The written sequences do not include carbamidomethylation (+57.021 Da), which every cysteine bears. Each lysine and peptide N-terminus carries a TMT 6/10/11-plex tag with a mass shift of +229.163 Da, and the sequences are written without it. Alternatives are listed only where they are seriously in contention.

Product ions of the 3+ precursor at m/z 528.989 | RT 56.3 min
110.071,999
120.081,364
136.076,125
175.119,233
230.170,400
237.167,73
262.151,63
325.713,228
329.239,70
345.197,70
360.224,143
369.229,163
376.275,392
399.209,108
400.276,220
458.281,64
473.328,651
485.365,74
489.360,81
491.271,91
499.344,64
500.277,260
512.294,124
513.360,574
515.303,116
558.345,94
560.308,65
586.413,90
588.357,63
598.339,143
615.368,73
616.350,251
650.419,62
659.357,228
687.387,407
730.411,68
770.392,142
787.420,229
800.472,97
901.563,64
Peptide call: GLLHSFDLPK
Reliability: 99%
Modified residues: only the fixed ones; Molecular formula: C69[13C]8H123N15[15N]2O18; Theoretical neutral mass: 1583.9441 Da; Source protein: Eukaryotic translation initiation factor 2A (Eif2a, Q8BJW6); Taxon: Mus musculus; Observed mass: 1583.945 Da
Interpreted peaks: 376.275 = y1 +K, 473.328 = y2 +P, 237.167 = y2^2+, 586.413 = y3 +L, 400.276 = b2 +GL, 513.360 = b3 +L, 650.419 = b4 +H, 325.713 = b4^2+, 369.229 = b5^2+ +S, 500.277 = b7^2+ +FD, 360.224 = b5-H2O^2+, 491.271 = b7-H2O^2+, 485.365 = a3, 110.071 = Imm-H, 120.081 = Imm-F, 230.170 = cleaved tag

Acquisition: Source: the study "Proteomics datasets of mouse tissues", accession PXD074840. In terms of species, the sample is from Mus musculus. Conditions of this sample: strain: C57BL/6N; sex: male and female mixed in TMT set. The digest was prepared with trypsin. Peptides were fragmented with HCD and the spectra were recorded on Orbitrap Exploris 240.